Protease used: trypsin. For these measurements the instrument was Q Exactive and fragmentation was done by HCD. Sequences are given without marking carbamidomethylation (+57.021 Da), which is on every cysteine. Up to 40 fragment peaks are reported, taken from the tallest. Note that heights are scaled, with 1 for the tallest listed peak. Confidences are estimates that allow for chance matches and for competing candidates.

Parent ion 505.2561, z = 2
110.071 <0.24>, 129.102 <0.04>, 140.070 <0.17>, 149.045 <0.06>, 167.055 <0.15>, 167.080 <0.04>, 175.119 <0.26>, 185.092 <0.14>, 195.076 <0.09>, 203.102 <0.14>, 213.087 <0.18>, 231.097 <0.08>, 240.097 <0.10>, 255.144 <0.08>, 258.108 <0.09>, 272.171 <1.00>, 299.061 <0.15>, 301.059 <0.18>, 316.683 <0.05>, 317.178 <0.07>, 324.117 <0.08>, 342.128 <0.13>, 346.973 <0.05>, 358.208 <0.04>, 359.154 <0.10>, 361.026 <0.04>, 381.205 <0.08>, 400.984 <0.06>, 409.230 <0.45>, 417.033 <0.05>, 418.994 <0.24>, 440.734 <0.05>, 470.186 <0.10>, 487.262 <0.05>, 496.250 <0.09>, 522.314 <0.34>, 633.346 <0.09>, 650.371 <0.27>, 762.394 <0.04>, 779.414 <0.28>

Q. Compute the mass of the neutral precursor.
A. In daltons, 1008.498, from (m/z − 1.00728) × 2.

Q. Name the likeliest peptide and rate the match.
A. ETEQLHPR, probability 99%

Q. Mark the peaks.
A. 175.12 y1 | 272.17 y2 | 409.23 y3 | 522.31 y4 | 650.37 y5 | 779.41 y6 | 440.73 y7++ | 231.10 b2 | 255.14 y2-NH3 | 633.35 y5-NH3 | 317.18 y5-NH3++ | 762.39 y6-NH3 | 381.21 y6-H2O++ | 213.09 b2-H2O | 342.13 b3-H2O | 470.19 b4-H2O | 203.10 a2 | 496.25 precursor-H2O++ | 240.10 int. EQ-H2O | 258.11 int. EQ | 359.15 int. TEQ | 110.07 imm(H)

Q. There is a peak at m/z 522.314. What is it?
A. That peak, m/z 522.314, is y4: the last 4 residues (LHPR), charge 1+.

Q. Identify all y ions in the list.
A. y1, y2, y3, y4, y5, y6 and y7.

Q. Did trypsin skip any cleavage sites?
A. No missed sites.